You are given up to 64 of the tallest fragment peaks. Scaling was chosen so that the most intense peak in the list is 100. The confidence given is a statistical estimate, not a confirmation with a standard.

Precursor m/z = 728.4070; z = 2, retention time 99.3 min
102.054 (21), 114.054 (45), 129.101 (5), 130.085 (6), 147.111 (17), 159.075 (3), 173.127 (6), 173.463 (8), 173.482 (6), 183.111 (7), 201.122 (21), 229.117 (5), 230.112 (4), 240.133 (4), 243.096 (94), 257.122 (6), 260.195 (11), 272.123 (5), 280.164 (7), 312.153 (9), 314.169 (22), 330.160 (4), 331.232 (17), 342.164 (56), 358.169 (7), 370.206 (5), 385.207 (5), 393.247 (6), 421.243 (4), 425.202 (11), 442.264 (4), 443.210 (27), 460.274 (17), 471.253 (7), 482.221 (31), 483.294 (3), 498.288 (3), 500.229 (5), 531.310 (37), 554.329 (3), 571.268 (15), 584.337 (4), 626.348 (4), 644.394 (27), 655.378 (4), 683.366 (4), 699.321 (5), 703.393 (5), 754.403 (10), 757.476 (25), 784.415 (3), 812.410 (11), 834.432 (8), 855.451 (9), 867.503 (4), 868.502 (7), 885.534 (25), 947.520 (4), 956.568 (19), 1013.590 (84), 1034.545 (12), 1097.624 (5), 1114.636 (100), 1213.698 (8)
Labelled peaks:
- 147.111: y1
- 260.195: y2
- 331.232: y3
- 460.274: y4
- 531.310: y5
- 644.394: y6
- 757.476: y7
- 885.534: y8
- 956.568: y9
- 1013.590: y10
- 1114.636: y11
- 1213.698: y12
- 114.054: b1
- 243.096: b2
- 342.164: b3
- 443.210: b4
- 500.229: b5
- 571.268: b6
- 699.321: b7
- 812.410: b8
- 129.101: y1-H2O
- 130.085: y1-NH3
- 442.264: y4-H2O
- 868.502: y8-NH3
- 425.202: b4-H2O
- 482.221: b5-H2O
- 314.169: a3
- 784.415: a8
- 159.075: int(TG)
- 173.127: int(VT-CO)
- 183.111: int(VT-H2O)
- 201.122: int(VT)
- 229.117: int(EV)
- 230.112: int(TGA)
- 257.122: int(GAQ)
- 272.123: int(AEA)
- 358.169: int(TGAQ)
- 370.206: int(GAQL)
- 385.207: int(IAEA)
- 102.054: imm(E)
ID: [Acetyl]-AEVTGAQLIAEALK - confident
Modifications: acetylation on the N-terminus
Elemental formula: C64H110N16O22
Theoretical neutral mass: 1454.7981 Da
Mass error: +1.0 ppm
Intensity explained: 86%
Taxon: Labeo rohita
Observed mass: 1454.799 Da
Residues whose order the peaks leave open: none

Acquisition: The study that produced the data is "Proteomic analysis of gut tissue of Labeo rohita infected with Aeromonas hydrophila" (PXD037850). The sample under study is from Labeo rohita. Protein cleavage by trypsin. Fragmentation: HCD; instrument: Orbitrap Fusion.